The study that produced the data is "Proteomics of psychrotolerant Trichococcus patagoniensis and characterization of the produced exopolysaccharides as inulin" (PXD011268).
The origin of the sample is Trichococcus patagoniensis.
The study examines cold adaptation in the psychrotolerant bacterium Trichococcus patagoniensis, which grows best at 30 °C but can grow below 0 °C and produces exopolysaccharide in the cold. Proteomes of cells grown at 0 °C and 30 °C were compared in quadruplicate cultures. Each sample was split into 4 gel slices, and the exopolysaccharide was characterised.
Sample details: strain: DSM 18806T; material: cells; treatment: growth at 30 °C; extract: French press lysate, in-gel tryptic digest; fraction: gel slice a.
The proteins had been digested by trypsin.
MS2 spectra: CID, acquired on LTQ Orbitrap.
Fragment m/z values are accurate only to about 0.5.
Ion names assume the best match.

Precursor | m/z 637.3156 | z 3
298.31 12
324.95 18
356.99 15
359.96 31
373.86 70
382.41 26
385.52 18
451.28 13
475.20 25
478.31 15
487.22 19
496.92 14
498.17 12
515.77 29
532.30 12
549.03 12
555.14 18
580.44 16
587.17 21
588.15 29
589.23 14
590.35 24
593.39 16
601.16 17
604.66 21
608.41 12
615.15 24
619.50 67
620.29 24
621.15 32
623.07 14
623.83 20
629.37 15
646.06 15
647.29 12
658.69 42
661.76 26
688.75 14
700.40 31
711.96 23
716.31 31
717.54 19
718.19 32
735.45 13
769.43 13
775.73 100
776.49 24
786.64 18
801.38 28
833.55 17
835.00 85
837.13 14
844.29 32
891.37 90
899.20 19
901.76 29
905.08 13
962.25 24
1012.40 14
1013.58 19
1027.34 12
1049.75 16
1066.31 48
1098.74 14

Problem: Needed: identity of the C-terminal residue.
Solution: R, arginine.

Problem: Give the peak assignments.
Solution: y3 +GQR at 359.96, y4 +D at 475.20, y5 +I at 588.15, y6 +Q at 716.31, y7 +K at 844.29, y8²⁺ +W at 515.77, y13²⁺ at 835.00, y14²⁺ +L at 891.37, b5 at 646.06, b8 +YAW at 1066.31, b10²⁺ +KQ at 661.76, b11²⁺ +I at 718.19, b12²⁺ +D at 775.73, y5 iso1 at 589.23

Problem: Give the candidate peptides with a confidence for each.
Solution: KLC[Carbamidomethyl]EDYAWKQIDGQR, almost certain, 99%